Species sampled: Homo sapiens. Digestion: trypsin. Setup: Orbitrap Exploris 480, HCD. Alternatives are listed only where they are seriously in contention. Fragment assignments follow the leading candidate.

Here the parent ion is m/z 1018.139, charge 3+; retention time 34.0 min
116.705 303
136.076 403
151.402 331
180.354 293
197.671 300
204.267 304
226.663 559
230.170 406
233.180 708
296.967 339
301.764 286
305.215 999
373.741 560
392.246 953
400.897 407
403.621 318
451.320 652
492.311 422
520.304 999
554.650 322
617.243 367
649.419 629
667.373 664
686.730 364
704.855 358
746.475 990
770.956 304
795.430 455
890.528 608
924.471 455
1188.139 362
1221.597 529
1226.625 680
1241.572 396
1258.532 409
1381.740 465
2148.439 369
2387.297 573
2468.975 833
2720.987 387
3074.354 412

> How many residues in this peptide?
22 residues in total.

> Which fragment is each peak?
451.320: y1 +K[TMTpro]
649.419: y3 +PT
746.475: y4 +P
373.741: y4^2
890.528: y6 +SG
1381.740: y10
392.246: b1 +[TMTpro]-S
520.304: b2 +Q
667.373: b3 +F
795.430: b4 +Q
924.471: b5 +E
1241.572: b8 +SDD
492.311: a2
136.076: imm. Y
305.215: whole tag

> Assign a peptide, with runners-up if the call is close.
1. [TMTpro]-SQFQESDDADEDYGRDSGPPTK[TMTpro] 99%

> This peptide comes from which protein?
Nuclear ubiquitous casein and cyclin-dependent kinase substrate 1 (NUCKS1, Q9H1E3), residues 14 to 35.

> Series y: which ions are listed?
y1, y3, y4, y6 and y10.